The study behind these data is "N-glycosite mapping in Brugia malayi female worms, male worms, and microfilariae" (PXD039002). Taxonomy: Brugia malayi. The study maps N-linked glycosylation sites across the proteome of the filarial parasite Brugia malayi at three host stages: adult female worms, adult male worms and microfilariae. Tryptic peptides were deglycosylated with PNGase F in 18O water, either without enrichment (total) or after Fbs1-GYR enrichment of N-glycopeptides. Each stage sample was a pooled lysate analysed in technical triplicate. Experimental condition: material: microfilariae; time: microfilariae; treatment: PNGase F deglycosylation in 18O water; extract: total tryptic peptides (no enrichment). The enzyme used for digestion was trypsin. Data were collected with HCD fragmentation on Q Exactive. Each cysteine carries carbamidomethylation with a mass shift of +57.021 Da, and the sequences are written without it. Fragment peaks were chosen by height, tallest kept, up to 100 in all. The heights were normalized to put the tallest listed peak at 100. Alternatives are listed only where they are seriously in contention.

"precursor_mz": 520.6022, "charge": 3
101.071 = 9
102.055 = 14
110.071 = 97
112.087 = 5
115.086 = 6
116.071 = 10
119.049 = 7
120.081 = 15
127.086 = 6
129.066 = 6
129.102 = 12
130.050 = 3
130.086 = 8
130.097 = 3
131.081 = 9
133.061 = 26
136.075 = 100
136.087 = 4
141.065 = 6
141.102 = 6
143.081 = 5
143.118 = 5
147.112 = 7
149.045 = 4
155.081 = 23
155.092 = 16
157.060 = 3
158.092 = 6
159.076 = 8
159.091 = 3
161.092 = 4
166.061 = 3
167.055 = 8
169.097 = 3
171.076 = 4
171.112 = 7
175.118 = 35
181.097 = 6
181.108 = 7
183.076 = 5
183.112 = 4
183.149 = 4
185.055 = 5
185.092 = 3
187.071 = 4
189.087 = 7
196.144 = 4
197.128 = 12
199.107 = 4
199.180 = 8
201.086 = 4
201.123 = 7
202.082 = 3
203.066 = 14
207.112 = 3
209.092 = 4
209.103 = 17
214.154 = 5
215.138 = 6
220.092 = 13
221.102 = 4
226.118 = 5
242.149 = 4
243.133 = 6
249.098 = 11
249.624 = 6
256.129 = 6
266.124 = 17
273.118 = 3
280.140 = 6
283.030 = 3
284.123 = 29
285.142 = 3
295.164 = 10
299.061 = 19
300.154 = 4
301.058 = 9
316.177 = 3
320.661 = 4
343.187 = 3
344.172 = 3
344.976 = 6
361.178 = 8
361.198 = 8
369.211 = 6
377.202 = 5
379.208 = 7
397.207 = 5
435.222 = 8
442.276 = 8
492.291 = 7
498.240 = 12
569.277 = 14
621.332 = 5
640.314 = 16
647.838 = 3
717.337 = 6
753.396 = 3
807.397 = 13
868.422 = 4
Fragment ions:
| m/z | ion |
|---|---|
| 101.07 | imm(Q) |
| 102.06 | imm(E) |
| 110.07 | imm(H) |
| 112.09 | imm(R-NH3) |
| 158.09 | y1-NH3 |
| 175.12 | y1 |
| 181.10 | y3^2 |
| 249.10 | b2-NH3 |
| 249.62 | y4^2 |
| 266.12 | b2 |
| 273.12 | y2-NH3 |
| 280.14 | AAH internal |
| 285.14 | y5^2 |
| 300.15 | ADI internal |
| 320.66 | y6^2 |
| 361.18 | y3 |
| 361.20 | b3-H2O |
| 377.20 | y7^2 |
| 379.21 | b3 |
| 492.29 | b4 |
| 498.24 | y4 |
| 569.28 | y5 |
| 621.33 | b5 |
| 640.31 | y6 |
| 647.84 | y12^2 |
| 753.40 | y7 |
| 807.40 | b7 |
| 868.42 | y8 |
Plausible peptides:
#1 HQLLEADIAAHADR - 0.99
Formula: C66H106N22O22; Theoretical neutral mass: 1558.7852 Da; Precursor error: -0.3 ppm; Order taken from the database: H1-Q2, A12-D13